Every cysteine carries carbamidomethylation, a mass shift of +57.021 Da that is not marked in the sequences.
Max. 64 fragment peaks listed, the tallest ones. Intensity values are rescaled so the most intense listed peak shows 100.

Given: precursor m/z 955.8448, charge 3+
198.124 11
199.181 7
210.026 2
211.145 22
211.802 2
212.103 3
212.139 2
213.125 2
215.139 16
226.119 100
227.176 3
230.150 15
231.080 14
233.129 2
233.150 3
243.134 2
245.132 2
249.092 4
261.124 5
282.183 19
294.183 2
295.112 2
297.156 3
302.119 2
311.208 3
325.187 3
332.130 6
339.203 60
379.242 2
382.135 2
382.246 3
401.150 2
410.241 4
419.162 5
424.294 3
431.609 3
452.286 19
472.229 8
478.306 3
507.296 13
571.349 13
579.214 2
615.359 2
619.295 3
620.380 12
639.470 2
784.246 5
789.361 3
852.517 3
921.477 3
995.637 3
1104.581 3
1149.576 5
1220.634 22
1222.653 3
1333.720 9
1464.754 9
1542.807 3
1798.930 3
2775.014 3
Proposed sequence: TKPNLM(+15.99)FSTLAIMSTM(+15.99)TLPLAPQLIT [85%]
Theoretical neutral mass: 2864.5101 Da
Bonds covered: 7 of 25
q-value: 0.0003
Measured neutral mass: 2864.513 Da
Order not fixed by the main ion series: T1-K2, P3-A11, S14-L18, P19-A21, P22-L24, I25-T26
Labelled peaks: 1220.634 is b11; 215.139 is y2-H2O; 230.150 is b2; 571.349 is y5; 1464.754 is b13; 1333.720 is b12; 233.150 is y2; 852.517 is y8; 212.139 is b2-H2O; 213.125 is b2-NH3

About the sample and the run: Sample source (organism): Mus musculus. Conditions of this sample: material: heart mitochondria; extract: digitonin, BN-PAGE gel slices. The proteins underwent trypsin digestion. Acquired on Q Exactive. These are deconvoluted peaks, so an ion of higher charge, the precursor included, can appear at its 1+ m/z.